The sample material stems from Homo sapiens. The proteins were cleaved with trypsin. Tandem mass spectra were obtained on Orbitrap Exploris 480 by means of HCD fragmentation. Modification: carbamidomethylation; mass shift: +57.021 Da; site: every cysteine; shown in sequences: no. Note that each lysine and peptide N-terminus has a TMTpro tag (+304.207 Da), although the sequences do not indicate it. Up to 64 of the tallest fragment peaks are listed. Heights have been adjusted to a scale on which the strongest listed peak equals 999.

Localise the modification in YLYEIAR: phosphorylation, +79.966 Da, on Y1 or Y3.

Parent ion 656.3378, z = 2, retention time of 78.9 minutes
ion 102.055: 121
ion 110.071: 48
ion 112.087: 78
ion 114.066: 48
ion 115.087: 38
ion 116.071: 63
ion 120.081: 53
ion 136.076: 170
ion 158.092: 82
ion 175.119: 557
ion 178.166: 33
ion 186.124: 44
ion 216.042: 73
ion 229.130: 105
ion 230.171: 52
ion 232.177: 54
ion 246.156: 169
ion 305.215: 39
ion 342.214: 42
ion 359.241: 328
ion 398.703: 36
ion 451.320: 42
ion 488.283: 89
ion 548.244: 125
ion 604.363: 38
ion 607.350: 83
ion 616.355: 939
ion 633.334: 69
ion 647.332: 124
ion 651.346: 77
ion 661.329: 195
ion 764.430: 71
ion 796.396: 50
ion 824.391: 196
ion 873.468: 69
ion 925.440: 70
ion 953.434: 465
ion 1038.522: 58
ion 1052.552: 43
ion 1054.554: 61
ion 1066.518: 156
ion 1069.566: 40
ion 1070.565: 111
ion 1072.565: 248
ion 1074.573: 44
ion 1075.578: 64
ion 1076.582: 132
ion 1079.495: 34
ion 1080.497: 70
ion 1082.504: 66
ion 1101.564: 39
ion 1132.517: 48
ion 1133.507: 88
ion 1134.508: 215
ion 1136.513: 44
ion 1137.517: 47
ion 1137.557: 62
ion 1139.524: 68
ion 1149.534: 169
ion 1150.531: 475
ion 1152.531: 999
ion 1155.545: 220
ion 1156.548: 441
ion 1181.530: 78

The observation of b(1) at 548.244, y(5) at 651.346 and b(2) at 661.329 is consistent with Y1 and inconsistent with Y3. The modification is on Y1: Y[Phospho]LYEIAR.

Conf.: very strong, 99%
Fragment ions:
175.12	y(1)
246.16	y(2)
359.24	y(3)
488.28	y(4)
651.35	y(5)
764.43	y(6)
548.24	b(1)
661.33	b(2)
824.39	b(3)
953.43	b(4)
1066.52	b(5)
1137.56	b(6)
158.09	y(1)-NH3
229.13	y(2)-NH3
342.21	y(3)-NH3
633.33	a(2)
796.40	a(3)
925.44	a(4)
1038.52	a(5)
607.35	p-H3PO4^2
647.33	p-H2O^2
102.06	immonium E
112.09	immonium R-NH3
136.08	immonium Y
216.04	immonium Y(ph)
305.22	intact tag